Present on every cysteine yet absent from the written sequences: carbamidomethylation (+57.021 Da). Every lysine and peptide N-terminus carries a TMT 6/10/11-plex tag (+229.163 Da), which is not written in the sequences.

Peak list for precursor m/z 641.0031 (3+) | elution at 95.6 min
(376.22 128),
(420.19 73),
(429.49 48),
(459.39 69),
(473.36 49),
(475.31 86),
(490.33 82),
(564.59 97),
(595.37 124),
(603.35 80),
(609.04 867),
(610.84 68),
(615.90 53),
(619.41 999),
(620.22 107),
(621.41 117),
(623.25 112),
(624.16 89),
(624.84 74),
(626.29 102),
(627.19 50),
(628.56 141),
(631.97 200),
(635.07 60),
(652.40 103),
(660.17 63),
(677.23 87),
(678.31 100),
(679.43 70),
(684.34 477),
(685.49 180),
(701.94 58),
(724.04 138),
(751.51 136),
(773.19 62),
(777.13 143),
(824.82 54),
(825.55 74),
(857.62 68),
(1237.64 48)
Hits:
* DGGPQPPDAPQLVSSAR [90%]
PTMs: only the fixed ones
Calculated mass: 1919.9904 Da
Bonds covered: 5 of 16
From protein: Pleckstrin homology domain-containing family N member 1 (PLEKHN1, Q494U1)
Protein positions: 540-556
Species: Homo sapiens
Residues the ladder does not order: D1-G3, P4-Q5, P6-A9, P10-L12, S14-R17
Labelled peaks:
(376.22 128) <n/a>,
(420.19 73) <y4>,
(429.49 48) <y8^2>,
(459.39 69) <b3>,
(473.36 49) <n/a>,
(475.31 86) <n/a>,
(490.33 82) <n/a>,
(564.59 97) <n/a>,
(595.37 124) <n/a>,
(603.35 80) <n/a>,
(609.04 867) <n/a>,
(610.84 68) <n/a>,
(615.90 53) <n/a>,
(619.41 999) <y12^2>,
(620.22 107) <n/a>,
(621.41 117) <n/a>,
(623.25 112) <n/a>,
(624.16 89) <n/a>,
(624.84 74) <n/a>,
(626.29 102) <n/a>,
(627.19 50) <n/a>,
(628.56 141) <n/a>,
(631.97 200) <n/a>,
(635.07 60) <precursor-18^3>,
(652.40 103) <n/a>,
(660.17 63) <n/a>,
(677.23 87) <n/a>,
(678.31 100) <n/a>,
(679.43 70) <n/a>,
(684.34 477) <b5>,
(685.49 180) <b5+i>,
(701.94 58) <b12^2>,
(724.04 138) <n/a>,
(751.51 136) <b13^2 or y15-18^2>,
(773.19 62) <n/a>,
(777.13 143) <n/a>,
(824.82 54) <n/a>,
(825.55 74) <n/a>,
(857.62 68) <y8>,
(1237.64 48) <y12>

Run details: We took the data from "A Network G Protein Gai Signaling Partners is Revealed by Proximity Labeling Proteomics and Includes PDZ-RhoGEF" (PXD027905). The sample is from Homo sapiens. Cleavage enzyme: trypsin. Instrument = Orbitrap Fusion; fragmentation = CID. Fragment m/z values are accurate only to about 0.5.